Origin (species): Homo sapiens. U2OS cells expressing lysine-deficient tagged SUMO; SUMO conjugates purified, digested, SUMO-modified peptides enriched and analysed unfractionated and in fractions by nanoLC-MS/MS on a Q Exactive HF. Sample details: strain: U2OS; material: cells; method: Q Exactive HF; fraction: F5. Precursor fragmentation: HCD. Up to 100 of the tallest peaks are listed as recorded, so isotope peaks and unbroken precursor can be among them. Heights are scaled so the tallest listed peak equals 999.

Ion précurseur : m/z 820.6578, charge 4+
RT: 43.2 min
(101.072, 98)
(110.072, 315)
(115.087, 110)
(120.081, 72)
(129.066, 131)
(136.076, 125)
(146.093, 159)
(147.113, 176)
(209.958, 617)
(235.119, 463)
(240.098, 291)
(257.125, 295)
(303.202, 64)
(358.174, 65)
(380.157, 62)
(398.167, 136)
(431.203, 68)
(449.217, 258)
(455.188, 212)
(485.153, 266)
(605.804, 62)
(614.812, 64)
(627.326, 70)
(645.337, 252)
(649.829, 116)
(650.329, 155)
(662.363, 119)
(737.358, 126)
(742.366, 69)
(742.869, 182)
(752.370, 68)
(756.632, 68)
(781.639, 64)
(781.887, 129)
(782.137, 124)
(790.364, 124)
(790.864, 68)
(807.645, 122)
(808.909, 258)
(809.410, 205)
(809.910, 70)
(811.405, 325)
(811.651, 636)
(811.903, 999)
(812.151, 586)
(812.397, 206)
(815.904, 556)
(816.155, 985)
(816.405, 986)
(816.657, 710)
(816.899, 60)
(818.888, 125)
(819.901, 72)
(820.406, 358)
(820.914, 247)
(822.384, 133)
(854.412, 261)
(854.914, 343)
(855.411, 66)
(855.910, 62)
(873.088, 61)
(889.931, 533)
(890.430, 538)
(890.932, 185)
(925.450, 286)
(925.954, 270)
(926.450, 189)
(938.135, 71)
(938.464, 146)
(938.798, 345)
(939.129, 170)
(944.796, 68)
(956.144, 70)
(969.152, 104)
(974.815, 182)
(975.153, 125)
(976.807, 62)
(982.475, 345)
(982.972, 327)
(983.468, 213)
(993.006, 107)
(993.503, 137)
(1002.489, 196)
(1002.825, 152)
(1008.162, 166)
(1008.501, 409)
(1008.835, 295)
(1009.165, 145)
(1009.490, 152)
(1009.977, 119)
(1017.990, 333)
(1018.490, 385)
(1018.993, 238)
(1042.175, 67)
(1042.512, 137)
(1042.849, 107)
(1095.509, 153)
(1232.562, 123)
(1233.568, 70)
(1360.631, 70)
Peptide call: AMLRHPVDPVKANAAAYLQHLC(cam)FENEGVK at M+1
Conf.: 0.85
Not ruled out: n/a
Intensity explained: 45%
Protein: Splicing regulator ARVCF (ARVCF, O00192)
Protein positions: 365-393
Taxon: Homo sapiens
Residues the ladder does not order: A1-K11, L21-C22, F23-E26, G27-V28
Assigned peaks: 101.072 -> imm(Q) | 110.072 -> imm(H) | 120.081 -> imm(F) | 136.076 -> imm(Y) | 147.113 -> y1 | 257.125 -> internal ANA | 303.202 -> y3 | 449.217 -> internal HPVD | 737.358 -> y12++ | 815.904 -> parent-H2O++++ | 816.155 -> parent-NH3++++ | 816.405 -> parent-NH3++++ 13C | 816.657 -> parent-NH3++++ 13C2 | 818.888 -> y13++ | 822.384 -> y7 | 854.412 -> y14++ | 854.914 -> y14++ 13C | 855.411 -> y14++ 13C2 | 855.910 -> y14++ 13C3 | 889.931 -> y15++ | 890.430 -> y15++ 13C | 890.932 -> y15++ 13C2 | 925.450 -> y16++ | 925.954 -> y16++ 13C | 926.450 -> y16++ 13C2 | 982.475 -> y17++ | 982.972 -> y17++ 13C | 983.468 -> y17++ 13C2 | 1017.990 -> y18++ | 1018.490 -> y18++ 13C | 1018.993 -> y18++ 13C2 | 1095.509 -> y9 | 1232.562 -> y10 | 1233.568 -> y10 13C | 1360.631 -> y11